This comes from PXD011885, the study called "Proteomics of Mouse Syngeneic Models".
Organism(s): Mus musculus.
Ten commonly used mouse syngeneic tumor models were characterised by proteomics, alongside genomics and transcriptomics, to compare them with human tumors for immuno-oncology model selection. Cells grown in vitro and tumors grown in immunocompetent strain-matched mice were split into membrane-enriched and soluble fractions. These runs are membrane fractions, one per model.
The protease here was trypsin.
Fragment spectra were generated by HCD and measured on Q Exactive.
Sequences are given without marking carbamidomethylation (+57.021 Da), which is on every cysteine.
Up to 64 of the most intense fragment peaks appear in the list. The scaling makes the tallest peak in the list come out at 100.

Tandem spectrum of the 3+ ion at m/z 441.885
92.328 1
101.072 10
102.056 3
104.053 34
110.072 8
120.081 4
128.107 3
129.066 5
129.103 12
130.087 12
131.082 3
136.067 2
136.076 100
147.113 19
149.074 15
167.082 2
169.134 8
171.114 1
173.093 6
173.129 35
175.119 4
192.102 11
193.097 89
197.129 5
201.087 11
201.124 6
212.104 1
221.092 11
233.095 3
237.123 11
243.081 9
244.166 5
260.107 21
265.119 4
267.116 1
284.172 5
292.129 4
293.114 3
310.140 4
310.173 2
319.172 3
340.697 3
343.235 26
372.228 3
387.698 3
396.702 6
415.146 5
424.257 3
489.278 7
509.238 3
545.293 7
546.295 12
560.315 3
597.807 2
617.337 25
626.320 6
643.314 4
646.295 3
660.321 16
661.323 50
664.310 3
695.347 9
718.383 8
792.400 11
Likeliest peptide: TVAEMPPAQDHK [good]
Formula: C56H90N16O19S
Calculated monoisotopic mass: 1322.6289 Da
Explained intensity: 26%
Bond coverage: 5 of 11
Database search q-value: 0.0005
Protein: Trifunctional purine biosynthetic protein adenosine-3 (Gart, Q64737)
Organism: Mus musculus
Measured neutral mass: 1322.633 Da
Labelled peaks:
ion	m/z
Imm-Q	101.07
Imm-E	102.06
Imm-M	104.05
Imm-H	110.07
y1-H2O	129.10
y1-NH3	130.09
y1	147.11
a2	173.13
b2	201.12
a3	244.17
y2	284.17
y7-H2O²⁺	387.70
y7²⁺	396.70
internal PPAQD	509.24
internal PPAQDH	646.30
y6	695.35
y7	792.40